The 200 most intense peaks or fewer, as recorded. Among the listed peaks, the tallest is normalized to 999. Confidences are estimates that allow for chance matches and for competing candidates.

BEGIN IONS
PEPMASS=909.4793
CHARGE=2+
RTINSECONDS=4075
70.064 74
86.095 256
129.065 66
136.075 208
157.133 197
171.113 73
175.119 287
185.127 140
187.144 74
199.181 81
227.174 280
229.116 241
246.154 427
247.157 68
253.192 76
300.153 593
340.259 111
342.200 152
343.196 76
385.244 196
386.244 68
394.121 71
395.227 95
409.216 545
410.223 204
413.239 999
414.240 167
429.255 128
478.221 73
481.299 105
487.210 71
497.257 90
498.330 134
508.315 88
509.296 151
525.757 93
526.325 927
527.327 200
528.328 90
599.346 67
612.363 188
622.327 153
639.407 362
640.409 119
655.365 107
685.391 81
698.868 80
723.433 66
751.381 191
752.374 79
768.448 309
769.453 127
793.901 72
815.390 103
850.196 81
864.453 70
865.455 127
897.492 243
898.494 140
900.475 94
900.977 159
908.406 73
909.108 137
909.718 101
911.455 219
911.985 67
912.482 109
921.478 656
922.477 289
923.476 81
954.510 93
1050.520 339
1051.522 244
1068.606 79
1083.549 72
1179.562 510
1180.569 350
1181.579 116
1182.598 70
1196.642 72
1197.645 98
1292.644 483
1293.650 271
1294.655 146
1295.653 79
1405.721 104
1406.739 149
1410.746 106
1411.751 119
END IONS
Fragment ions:
b4	413.239
b5	526.325
y8	921.478
b3	300.153
y3	409.216
y10	1179.562
y11	1292.644
y2	246.154
b6	639.407
y10 isotope	1180.569
y9	1050.520
b7	768.448
y8 isotope	922.477
y1	175.119
int(LL)	227.174
y11 isotope	1293.650
imm(L/I)	86.095
y9 isotope	1051.522
b8	897.492
int(LD)	229.116
imm(Y)	136.075
y3 isotope	410.223
b5 isotope	527.327
a2	157.133
a4	385.244
y6	751.381
b4 isotope	414.240
parent-NH3 2+	900.977
y5	622.327
int(LDL)	342.200
y11 2nd isotope	1294.655
b2	185.127
b8 isotope	898.494
a5	498.330
y15-NH3 2+	865.455
b7 isotope	769.453
b6 isotope	640.409
y10 2nd isotope	1181.579
int(LLL)	340.259
y12	1405.721
b11 isotope	1197.645
b4-H2O	395.227
parent-H2O 2+	900.475
b9	954.510
y9 2+	525.757
b5 2nd isotope	528.328
b5-H2O	508.315
int(LL-CO)	199.181
y8 2nd isotope	923.476
y11 3rd isotope	1295.653
int(GL)	171.113
b11	1196.642
y7	864.453
y2 isotope	247.157
a4 isotope	386.244
Shortlist:
- ALDLLLEEGLENVYAR (confidence 99%)
Modified residues: none | Molecular formula: C81H132N20O27 | Cleavages seen: 13 of 15 | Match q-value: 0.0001 | Species: Methylotuvimicrobium alcaliphilum | Neutral mass: 1816.944 Da

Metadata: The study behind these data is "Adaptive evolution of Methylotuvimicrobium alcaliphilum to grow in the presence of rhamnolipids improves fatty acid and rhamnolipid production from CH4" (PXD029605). Derived from Methylotuvimicrobium alcaliphilum 20Z. Batch cultures in 10 ml Pi medium (3% NaCl) under methane:air at 30°C; cells harvested at 24 and 48 h, stored at −80°C; whole-proteome digestion and LC-MS/MS per published protocol; label-free NSAF quantification. Recorded for this sample: material: cells; medium: Pi medium with methane. Digest: trypsin. Mass spectrometer used: 6550 iFunnel Q-TOF LC/MS.